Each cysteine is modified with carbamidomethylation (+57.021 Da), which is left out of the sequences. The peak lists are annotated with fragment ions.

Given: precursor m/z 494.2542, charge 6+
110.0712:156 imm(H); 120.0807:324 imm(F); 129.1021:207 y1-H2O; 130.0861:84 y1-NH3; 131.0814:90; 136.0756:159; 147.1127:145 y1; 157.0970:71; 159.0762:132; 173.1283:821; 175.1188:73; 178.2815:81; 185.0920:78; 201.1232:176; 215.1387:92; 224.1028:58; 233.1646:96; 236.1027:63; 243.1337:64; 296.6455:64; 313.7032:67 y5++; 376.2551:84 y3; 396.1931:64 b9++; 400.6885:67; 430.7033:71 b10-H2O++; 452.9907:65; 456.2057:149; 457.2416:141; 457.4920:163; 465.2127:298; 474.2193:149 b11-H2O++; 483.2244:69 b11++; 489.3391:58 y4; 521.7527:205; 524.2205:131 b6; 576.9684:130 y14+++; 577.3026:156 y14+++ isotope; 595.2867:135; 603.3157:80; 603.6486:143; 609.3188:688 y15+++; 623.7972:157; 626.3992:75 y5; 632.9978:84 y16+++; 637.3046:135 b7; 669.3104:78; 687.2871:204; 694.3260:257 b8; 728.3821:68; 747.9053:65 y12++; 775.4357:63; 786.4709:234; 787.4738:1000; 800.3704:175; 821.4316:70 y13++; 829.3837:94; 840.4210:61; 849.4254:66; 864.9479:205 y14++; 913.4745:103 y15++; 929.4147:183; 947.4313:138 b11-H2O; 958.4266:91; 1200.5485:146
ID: GGHSGQLGPSSVAPSFRPEDELEHLTKK
Confidence: 0.99
Mods: none
Chemical formula: C128H202N38O43
Monoisotopic mass: 2959.4788 Da
Precursor mass error: +0.9 ppm
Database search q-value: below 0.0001
Taxon: Homo sapiens
Residues the ladder does not order: G1-Q6, R17-E23, T26-K27

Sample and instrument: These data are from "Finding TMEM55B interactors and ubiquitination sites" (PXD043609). Organism(s): Homo sapiens. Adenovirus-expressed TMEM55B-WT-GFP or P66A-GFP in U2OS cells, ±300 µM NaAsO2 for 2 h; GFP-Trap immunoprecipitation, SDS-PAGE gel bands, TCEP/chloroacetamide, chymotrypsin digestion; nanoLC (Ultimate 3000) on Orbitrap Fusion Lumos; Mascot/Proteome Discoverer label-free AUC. The mass spectrometer used was Orbitrap Fusion Lumos, with HCD as the fragmentation method.